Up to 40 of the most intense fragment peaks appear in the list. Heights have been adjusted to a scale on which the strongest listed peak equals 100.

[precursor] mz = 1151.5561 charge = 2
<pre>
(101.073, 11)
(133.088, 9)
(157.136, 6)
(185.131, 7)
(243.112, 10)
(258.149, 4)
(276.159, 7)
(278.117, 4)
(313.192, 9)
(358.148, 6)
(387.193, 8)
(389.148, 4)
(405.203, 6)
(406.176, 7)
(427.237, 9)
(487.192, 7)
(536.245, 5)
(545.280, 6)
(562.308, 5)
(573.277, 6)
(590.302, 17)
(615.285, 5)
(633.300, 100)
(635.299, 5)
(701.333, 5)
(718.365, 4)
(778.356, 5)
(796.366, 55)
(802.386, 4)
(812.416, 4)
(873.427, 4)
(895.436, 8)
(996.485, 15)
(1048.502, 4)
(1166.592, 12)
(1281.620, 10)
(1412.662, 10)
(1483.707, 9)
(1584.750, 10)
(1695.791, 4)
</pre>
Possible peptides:
1. ALQNYQTAMDGLTVYPMEEK (0.99)
Mods: none
Calculated mass: 2301.0657 Da
Share of listed intensity explained: 93%
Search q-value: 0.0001
Protein: ABC transporter ATP-binding protein (BTBSAS_140015, A0A1D2LAS6)
Location: 97-116
Observed mass: 2301.098 Da
Fragment annotation: 101.07 (imm Q), 157.14 (a2), 185.13 (b2), 243.11 (int. QN), 258.15 (y2-H2O), 276.16 (y2), 278.12 (int. NY), 313.19 (b3), 358.15 (int. PME), 387.19 (y3-H2O), 405.20 (y3), 406.18 (int. QNY), 427.24 (b4), 487.19 (int. PMEE), 536.25 (y4), 562.31 (a5), 573.28 (b5-NH3), 590.30 (b5), 615.29 (y5-H2O), 633.30 (y5), 701.33 (b6-NH3), 718.37 (b6), 778.36 (y6-H2O), 796.37 (y6), 802.39 (b7-NH3), 873.43 (b8-NH3), 895.44 (y7), 996.49 (y8), 1166.59 (y10), 1281.62 (y11), 1412.66 (y12), 1483.71 (y13), 1584.75 (y14), 1695.79 (y15-NH3)

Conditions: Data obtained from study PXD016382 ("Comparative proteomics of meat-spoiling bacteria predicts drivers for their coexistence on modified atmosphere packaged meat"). Recorded for this sample: material: bacterial cells; medium: meat simulation medium; time: exponential growth phase. The protease used was trypsin. MS instrument: Q Exactive HF-X | fragmentation: HCD.